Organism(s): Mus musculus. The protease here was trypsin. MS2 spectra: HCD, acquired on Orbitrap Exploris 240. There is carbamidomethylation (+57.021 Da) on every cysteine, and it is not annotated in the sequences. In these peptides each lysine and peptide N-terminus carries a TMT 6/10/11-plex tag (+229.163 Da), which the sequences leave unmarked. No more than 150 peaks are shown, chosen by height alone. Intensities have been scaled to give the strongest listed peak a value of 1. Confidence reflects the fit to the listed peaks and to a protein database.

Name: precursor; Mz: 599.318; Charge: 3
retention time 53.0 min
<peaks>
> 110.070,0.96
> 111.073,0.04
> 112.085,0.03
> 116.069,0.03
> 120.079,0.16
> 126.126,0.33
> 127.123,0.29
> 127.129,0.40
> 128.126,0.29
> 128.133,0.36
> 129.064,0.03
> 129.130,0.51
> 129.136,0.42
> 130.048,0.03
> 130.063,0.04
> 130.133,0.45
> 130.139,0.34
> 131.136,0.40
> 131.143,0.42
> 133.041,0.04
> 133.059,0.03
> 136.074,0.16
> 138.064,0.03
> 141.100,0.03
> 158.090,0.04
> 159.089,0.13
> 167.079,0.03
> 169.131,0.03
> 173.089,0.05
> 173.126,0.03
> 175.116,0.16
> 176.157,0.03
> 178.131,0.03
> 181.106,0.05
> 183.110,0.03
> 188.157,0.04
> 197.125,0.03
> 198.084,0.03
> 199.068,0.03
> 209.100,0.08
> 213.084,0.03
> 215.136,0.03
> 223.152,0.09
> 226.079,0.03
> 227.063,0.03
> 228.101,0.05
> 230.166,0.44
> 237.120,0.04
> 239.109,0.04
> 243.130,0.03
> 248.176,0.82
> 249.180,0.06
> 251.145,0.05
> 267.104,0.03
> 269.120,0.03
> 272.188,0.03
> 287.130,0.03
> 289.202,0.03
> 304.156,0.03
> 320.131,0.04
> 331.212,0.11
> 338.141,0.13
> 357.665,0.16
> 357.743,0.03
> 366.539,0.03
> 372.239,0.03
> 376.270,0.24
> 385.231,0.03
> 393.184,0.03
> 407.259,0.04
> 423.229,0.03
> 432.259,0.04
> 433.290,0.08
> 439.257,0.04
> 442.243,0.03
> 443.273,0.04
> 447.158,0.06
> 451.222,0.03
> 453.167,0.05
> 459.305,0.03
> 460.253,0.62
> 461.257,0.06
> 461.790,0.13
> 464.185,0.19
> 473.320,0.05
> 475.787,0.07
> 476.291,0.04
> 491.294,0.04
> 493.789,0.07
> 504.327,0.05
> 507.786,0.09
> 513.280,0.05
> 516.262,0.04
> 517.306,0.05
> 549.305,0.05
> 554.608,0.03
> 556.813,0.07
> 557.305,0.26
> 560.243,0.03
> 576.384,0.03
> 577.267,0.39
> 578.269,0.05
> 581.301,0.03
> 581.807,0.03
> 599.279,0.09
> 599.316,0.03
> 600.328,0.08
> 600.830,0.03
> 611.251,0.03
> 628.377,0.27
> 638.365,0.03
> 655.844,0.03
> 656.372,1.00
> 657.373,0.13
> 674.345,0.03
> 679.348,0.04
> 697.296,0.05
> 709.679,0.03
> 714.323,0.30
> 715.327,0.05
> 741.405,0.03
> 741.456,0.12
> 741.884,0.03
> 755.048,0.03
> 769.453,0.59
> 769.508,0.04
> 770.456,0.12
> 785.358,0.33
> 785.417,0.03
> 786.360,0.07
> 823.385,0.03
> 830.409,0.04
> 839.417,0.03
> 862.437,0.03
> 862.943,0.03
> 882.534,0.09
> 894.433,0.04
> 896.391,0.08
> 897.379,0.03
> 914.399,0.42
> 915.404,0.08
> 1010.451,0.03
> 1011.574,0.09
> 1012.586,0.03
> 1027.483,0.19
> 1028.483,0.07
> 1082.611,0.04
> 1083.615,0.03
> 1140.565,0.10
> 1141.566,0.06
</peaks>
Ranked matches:
- TEPVLIEAHICER	secure, 99%
Modified residues: only the fixed ones | Formula: C75[13C]4H131N20[15N]O24S | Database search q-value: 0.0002 | Taxon: Mus musculus | Measured neutral mass: 1794.932 Da
Fragment matches: 656.37: b4 | 110.07: immonium H | 460.25: b2 | 769.45: b5 | 129.13: reporter | 130.13: reporter | 230.17: whole tag | 131.14: reporter | 914.40: y7 | 129.14: reporter | 131.14: reporter | 127.13: reporter | 577.27: y4 | 128.13: reporter | 130.14: reporter | 126.13: reporter | 785.36: y6 | 714.32: y5 | 127.12: reporter | 128.13: reporter | 628.38: a4 | 557.31: b3 | 464.19: y3 | 1027.48: y8 | 357.67: y5(2+) | 175.12: y1 | 657.37: b4+i | 338.14: int(EAH) | 741.46: a5 | 770.46: b5+i | 331.21: b1 | 1140.57: y9 | 223.15: int(HI-CO) | 882.53: b6 | 1011.57: b7 | 896.39: y7-H2O | 209.10: int(AH) | 915.40: y7+i | 786.36: y6+i | 1028.48: y8+i | 447.16: y3-NH3 | 461.26: b2+i | 1141.57: y9+i | 715.33: y5+i | 697.30: y5-NH3 | 181.11: int(AH-CO) | 251.15: int(HI) | 578.27: y4+i | 111.07: immonium H+i | 133.04: immonium C(cam) | 432.26: a2 | 320.13: int(EAH-H2O) | 1082.61: b8 | 158.09: y1-NH3 | 560.24: y4-NH3 | 304.16: y2 | 451.22: int(IEAH) | 197.13: int(PV) | 287.13: y2-NH3 | 1010.45: y8-NH3 | 442.24: b2-H2O | 169.13: int(PV-CO) | 215.14: int(IE-CO) | 393.18: y6(2+) | 638.37: b4-H2O | 599.32: precursor(3+) | 1012.59: b7+i | 112.09: immonium R-NH3 | 243.13: int(IE) | 1083.62: b8+i | 897.38: y7-NH3